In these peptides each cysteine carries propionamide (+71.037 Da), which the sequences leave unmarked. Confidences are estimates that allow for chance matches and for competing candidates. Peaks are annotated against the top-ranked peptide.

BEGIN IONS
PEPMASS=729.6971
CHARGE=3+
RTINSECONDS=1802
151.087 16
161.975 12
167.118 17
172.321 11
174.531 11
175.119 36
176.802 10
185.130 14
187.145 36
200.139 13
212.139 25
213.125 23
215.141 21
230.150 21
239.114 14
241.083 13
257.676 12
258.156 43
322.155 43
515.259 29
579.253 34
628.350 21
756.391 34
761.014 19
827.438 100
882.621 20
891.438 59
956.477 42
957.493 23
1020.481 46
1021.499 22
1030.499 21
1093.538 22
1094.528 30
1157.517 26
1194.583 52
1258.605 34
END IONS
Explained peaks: {"y1": 175.119, "y2": 322.155, "y4": 579.253, "y7": 891.438, "y8": 1020.481, "y10": 1258.605, "b2": 230.150, "y2-CH4SO": 258.156, "y4-CH4SO": 515.259, "y7-CH4SO": 827.438, "y8-CH4SO": 956.477, "y9-CH4SO": 1093.538, "y10-CH4SO": 1194.583, "b2-H2O": 212.139, "b2-NH3": 213.125}
ID: KTLEEEAKTHEAQIQEM(ox)R [90%]
Explained intensity: 59%
Bonds covered: 7 of 17
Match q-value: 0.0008
Protein: Myosin-9 (MYH9, P35579)
Protein's organism: Homo sapiens
Observed mass: 2186.069 Da
Residues the ladder does not order: K1-T2, L3-K8, T9-H10, A12-I14, Q15-E16

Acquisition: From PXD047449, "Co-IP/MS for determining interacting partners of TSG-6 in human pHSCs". Sample source (organism): Homo sapiens. Conditions of this sample: material: primary hepatic stellate cells; treatment: vehicle (PBS); time: 1 h; extract: anti-His tag co-immunoprecipitation. For digestion, trypsin was used. Note that the data were acquired on Orbitrap Fusion with HCD fragmentation.